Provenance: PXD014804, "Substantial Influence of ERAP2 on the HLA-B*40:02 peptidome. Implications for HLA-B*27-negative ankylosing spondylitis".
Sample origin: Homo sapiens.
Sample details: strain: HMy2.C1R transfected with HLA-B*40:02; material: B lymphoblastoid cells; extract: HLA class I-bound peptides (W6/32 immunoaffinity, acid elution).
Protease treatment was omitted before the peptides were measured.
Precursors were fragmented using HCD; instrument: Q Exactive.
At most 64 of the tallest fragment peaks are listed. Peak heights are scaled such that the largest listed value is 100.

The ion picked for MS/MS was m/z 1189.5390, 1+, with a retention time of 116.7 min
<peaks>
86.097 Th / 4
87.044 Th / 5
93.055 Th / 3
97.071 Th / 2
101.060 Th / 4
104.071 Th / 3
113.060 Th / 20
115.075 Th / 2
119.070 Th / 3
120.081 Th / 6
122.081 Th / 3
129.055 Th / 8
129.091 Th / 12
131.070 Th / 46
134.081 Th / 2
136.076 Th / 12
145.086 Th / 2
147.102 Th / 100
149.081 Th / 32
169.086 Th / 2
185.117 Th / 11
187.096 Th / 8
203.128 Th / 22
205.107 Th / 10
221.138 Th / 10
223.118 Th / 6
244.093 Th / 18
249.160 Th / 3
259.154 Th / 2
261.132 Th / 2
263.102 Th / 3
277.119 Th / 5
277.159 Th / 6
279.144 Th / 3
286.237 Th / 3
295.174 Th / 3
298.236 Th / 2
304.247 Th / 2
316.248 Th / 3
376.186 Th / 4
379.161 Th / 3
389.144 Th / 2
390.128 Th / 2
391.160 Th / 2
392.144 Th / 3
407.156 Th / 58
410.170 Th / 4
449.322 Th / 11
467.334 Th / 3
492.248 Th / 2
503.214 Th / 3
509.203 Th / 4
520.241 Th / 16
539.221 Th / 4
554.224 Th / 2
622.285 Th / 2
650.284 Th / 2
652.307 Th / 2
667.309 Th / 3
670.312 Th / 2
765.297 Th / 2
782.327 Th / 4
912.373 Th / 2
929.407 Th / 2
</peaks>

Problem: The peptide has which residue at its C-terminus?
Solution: The residue is leucine or isoleucine (L/I).

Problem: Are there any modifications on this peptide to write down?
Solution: No reportable modification.

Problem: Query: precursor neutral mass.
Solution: A neutral mass of 1188.532 Da follows from (m/z − 1.00728) × 1.

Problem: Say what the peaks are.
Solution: 670.312 (y5), 244.093 (b2 +NE), 407.156 (b3 +Y), 520.241 (b4 +I), 667.309 (b5 +F), 929.407 (b7 +DF), 503.214 (b4-NH3), 650.284 (b5-NH3), 912.373 (b7-NH3), 379.161 (a3), 492.248 (a4), 376.186 (IFD internal), 392.144 (DFE internal), 410.170 (FDF internal), 86.097 (imm L/I), 120.081 (imm F), 136.076 (imm Y)

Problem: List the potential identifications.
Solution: NEYIFDFEL, confident, 99%

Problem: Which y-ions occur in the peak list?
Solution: y5.